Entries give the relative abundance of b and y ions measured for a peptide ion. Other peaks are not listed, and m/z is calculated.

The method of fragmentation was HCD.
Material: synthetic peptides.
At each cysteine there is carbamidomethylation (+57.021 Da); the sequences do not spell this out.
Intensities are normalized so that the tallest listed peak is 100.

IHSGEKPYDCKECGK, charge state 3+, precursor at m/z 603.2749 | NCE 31
147.113 1 y1
204.134 2 y2
251.150 45 b2
338.182 5 b3
364.165 5 y3
391.170 7 y6++
448.684 1 y7++
493.208 4 y4
514.246 2 b9++
524.246 2 b5
578.742 10 y9++
621.302 2 y5
642.789 7 y10++
652.341 2 b6
735.821 12 y12++
779.337 100 y13++
781.333 10 y6
847.867 4 y14++
896.360 6 y7
1027.484 2 b9
1059.423 2 y8
1156.476 19 y9

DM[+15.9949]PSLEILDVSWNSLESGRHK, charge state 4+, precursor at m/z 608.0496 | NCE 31
147.113 7 y1
263.070 19 b2
284.172 4 y2
447.154 7 b4
457.246 4 y8++
514.268 15 y9++
560.238 9 b5
584.326 18 y5
607.307 28 y10++
650.823 80 y11++
689.281 55 b6
700.357 42 y12++
713.369 18 y6
723.043 3 y19+++
757.871 100 y13++
802.365 36 b7
814.413 39 y14++
826.453 9 y7
870.955 5 y15++
913.485 15 y8
915.449 3 b8
935.476 2 y16++
1027.528 14 y9
1030.476 4 b9
1213.607 3 y10
1300.639 2 y11

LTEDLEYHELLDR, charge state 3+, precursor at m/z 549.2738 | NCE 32
175.119 38 y1
215.139 40 b2
290.146 12 y2
344.182 5 b3
391.711 33 y6++
403.230 18 y3
459.209 10 b4
473.243 35 y7++
516.314 30 y4
537.764 17 y8++
594.306 55 y9++
645.357 58 y5
651.820 63 y10++
716.341 86 y11++
766.865 100 y12++
782.416 81 y6
945.479 63 y7
1074.521 33 y8
1130.500 2 b9
1187.605 9 y9
1302.632 11 y10